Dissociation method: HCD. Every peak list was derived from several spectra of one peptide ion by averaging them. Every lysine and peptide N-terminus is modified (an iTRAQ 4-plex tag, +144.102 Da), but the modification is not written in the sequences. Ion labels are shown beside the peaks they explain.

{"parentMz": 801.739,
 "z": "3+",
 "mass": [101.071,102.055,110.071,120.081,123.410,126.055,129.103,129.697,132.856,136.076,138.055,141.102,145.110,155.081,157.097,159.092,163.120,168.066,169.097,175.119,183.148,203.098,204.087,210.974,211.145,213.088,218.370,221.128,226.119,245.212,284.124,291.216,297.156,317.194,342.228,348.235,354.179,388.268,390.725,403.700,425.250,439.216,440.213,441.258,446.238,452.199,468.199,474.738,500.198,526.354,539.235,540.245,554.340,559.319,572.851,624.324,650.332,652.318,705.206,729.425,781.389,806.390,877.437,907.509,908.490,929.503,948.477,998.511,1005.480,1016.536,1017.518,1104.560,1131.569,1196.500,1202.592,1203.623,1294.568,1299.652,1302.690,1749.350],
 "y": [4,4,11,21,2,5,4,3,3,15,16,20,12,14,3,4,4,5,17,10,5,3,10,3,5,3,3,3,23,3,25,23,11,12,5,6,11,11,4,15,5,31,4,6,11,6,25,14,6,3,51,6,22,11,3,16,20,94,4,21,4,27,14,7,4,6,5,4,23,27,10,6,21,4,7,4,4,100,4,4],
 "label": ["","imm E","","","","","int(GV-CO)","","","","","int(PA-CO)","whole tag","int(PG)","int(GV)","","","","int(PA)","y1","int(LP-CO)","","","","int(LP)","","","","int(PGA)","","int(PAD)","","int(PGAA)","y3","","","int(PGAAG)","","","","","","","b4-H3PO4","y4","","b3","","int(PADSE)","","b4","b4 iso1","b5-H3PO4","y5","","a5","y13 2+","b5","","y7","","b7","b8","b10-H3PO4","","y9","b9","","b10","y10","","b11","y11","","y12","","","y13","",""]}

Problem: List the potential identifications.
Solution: S[+79.9663]GVALPGAAGVPADSEAGLLEAAR [99%]

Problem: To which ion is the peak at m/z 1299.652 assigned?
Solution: The annotation at m/z 1299.652 is y13, which stands for the last 13 residues (PADSEAGLLEAAR), charge 1+.

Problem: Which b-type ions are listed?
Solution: b3, b4, b5, b7, b8, b9, b10 and b11.

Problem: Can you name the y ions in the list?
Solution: y1, y3, y4, y5, y7, y9, y10, y11, y12 and y13.

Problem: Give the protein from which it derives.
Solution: Inactive phospholipase C-like protein 1 (Plcl1, Q3USB7), residues 48 to 71.